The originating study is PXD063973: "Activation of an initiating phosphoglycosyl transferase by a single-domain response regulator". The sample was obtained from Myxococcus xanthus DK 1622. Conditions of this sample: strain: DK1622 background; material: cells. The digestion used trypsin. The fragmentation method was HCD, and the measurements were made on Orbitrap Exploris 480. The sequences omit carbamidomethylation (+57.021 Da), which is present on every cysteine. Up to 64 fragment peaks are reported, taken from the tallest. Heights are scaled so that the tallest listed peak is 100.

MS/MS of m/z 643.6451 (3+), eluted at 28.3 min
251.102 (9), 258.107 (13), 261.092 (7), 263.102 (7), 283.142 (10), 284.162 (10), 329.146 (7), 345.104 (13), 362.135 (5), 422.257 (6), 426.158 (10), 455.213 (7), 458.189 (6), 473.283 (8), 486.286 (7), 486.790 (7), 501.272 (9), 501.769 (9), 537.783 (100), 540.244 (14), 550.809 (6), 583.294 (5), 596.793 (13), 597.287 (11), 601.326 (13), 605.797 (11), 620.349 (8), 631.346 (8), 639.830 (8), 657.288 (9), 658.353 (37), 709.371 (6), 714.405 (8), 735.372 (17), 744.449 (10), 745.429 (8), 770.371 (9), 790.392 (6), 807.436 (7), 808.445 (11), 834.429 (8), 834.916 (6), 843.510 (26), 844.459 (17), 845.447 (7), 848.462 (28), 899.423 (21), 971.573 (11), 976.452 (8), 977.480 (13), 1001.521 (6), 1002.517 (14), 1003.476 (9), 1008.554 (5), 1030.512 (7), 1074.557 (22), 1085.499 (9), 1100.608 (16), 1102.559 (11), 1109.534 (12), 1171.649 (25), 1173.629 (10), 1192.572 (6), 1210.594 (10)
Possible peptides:
  GRGEGEAIEWWGPELSR (prob. 90%)
PTMs: none | Share of listed intensity explained: 14% | Bond coverage: 6 of 16 | Protein: NAD glycohydrolase translocation F5/8 type C domain-containing protein (MXAN_2312, Q1D9Z1) | Neutral mass: 1927.913 Da | Stretches of unproven order: G1-A7, P13-R17
Marked peaks:
329.146  b7²⁺
601.326  y5
657.288  b7
658.353  y6
770.371  b8
899.423  b9
1030.512  y8
1085.499  b10